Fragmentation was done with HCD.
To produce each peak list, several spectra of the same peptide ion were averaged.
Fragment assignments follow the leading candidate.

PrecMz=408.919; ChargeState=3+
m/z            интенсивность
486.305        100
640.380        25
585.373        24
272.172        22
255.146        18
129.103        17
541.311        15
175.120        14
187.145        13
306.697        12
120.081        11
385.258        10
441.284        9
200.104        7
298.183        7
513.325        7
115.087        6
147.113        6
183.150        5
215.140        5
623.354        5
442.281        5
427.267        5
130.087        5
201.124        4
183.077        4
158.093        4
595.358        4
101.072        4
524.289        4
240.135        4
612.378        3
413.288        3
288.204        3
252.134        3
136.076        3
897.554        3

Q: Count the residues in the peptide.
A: The peptide has 11 residues.

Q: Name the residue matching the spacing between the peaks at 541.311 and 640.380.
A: Gap 99.069: valine (V), residue mass 99.068.

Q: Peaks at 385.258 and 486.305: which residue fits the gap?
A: A residue mass of 101.048, that of threonine (T), matches the observed gap of 101.047.

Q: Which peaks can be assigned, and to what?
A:
| m/z | ion |
|---|---|
| 175.12 | y1 |
| 272.17 | y2 |
| 385.26 | y3 |
| 486.31 | y4 |
| 585.37 | y5 |
| 897.55 | y8 |
| 513.33 | y9^2 |
| 200.10 | b2 |
| 427.27 | b4 |
| 541.31 | b5 |
| 640.38 | b6 |
| 158.09 | y1-17 |
| 255.15 | y2-17 |
| 183.08 | b2-17 |
| 524.29 | b5-17 |
| 623.35 | b6-17 |
| 612.38 | a6 |
| 187.15 | int TL-28 |
| 201.12 | int VT |
| 215.14 | int TL |
| 441.28 | int KVNV |
| 101.07 | immonium Q |
| 442.28 | int KVNV iso1 |

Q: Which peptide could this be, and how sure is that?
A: AQKVNVVTLPR - secure

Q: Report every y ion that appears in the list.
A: y1, y2, y3, y4, y5, y8 and y9.

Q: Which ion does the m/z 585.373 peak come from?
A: mz=585.373; ion=y5; description=the last 5 residues (VTLPR), charge 1+